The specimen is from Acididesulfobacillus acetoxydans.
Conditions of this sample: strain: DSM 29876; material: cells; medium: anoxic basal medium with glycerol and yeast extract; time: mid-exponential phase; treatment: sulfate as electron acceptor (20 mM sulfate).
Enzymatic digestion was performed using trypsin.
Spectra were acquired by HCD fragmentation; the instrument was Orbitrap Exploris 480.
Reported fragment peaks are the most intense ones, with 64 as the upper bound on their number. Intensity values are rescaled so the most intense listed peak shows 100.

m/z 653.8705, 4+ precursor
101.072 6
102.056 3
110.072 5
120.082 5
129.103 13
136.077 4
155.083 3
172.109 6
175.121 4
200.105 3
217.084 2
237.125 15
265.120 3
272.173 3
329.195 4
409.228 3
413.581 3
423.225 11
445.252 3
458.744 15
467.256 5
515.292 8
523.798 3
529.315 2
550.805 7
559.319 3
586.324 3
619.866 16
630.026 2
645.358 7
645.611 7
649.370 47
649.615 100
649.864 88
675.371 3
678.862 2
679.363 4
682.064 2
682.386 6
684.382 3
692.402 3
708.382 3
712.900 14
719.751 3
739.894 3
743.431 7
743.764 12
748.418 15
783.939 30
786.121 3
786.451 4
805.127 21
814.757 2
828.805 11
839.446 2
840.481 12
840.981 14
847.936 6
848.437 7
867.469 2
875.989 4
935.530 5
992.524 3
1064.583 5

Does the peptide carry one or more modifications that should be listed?
No reportable modification.

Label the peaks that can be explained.
175.121 → y(1)
529.315 → y(5)
619.866 → y(11)++
413.581 → y(11)+++
684.382 → y(12)++
712.900 → y(13)++
748.418 → y(14)++
783.939 → y(15)++
840.481 → y(16)++
875.989 → y(17)++
630.026 → y(18)+++
682.064 → y(19)+++
719.751 → y(20)+++
743.431 → y(21)+++
786.121 → y(22)+++
805.127 → y(23)+++
828.805 → y(24)+++
200.105 → b(2)
467.256 → b(9)++
523.798 → b(10)++
559.319 → b(11)++
739.894 → y(14)-NH3++
935.530 → y(18)-H2O++
708.382 → b(7)-NH3
423.225 → b(8)-NH3++
458.744 → b(9)-NH3++
515.292 → b(10)-NH3++
550.805 → b(11)-NH3++
586.324 → b(12)-NH3++
678.862 → b(14)-H2O++
679.363 → b(14)-NH3++
101.072 → a(1)
172.109 → a(2)
649.370 → parent-H2O++++
649.615 → parent-NH3++++
102.056 → immonium E
110.072 → immonium H
649.864 → parent-NH3++++ 13C
743.764 → y(21)+++ 13C
786.451 → y(22)+++ 13C
840.981 → y(16)++ 13C

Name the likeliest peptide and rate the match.
QAGQALRHALAAGEPTLLREPLSGR
Est. probability: 99%

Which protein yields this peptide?
Glucokinase (DEACI_0420, A0A8S0WLI4), residues 198 to 222.

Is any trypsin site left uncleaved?
No cut occurred after R7 and R19, so the count is 2.